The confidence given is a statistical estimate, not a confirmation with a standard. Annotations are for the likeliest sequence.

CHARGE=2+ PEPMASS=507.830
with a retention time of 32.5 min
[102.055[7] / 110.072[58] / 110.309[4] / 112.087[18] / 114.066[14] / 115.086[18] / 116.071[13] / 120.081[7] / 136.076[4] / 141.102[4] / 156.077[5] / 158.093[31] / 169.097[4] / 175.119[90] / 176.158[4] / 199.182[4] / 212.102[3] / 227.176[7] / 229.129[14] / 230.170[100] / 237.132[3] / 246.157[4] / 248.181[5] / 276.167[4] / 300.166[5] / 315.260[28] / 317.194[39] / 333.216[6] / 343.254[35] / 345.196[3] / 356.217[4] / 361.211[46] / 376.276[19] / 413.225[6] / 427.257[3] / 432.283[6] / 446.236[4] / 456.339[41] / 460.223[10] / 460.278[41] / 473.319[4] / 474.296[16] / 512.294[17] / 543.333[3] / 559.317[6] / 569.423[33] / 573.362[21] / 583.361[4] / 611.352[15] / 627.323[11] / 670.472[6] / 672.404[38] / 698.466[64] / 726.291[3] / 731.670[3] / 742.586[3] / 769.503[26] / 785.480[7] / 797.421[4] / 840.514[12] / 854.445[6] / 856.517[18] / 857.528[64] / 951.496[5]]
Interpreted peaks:
- y1, 175.119
- y2, 246.157
- y3, 317.194
- y4, 446.236
- y5, 559.317
- y6, 672.404
- b1, 343.254
- b2, 456.339
- b3, 569.423
- b4, 698.466
- b5, 769.503
- y1-NH3, 158.093
- y2-NH3, 229.129
- y3-NH3, 300.166
- a1, 315.260
- a4, 670.472
- internal-LL-CO, 199.182
- internal-LL, 227.176
- internal-LLE, 356.217
- internal-LLEA, 427.257
- imm E, 102.055
- imm R-NH3, 112.087
- whole tag, 230.170
Best match: (+229.16)-ILLEAAR
Conf.: 95%
Also possible: none
Elemental formula: C43[13C]4H84N11[15N]O12 | Monoisotopic mass: 1013.6436 Da | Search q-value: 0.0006

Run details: Sample species: Homo sapiens. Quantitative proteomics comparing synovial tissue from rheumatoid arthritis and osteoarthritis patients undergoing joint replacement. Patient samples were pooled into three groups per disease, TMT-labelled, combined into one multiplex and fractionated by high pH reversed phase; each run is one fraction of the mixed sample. The sample: run type: fraction series; material: synovial tissue; mixed groups: rheumatoid arthritis pools and osteoarthritis pools; extract: high pH reversed-phase peptide fraction. Digestion: trypsin. Peptides were fragmented with HCD and the spectra were recorded on Q Exactive.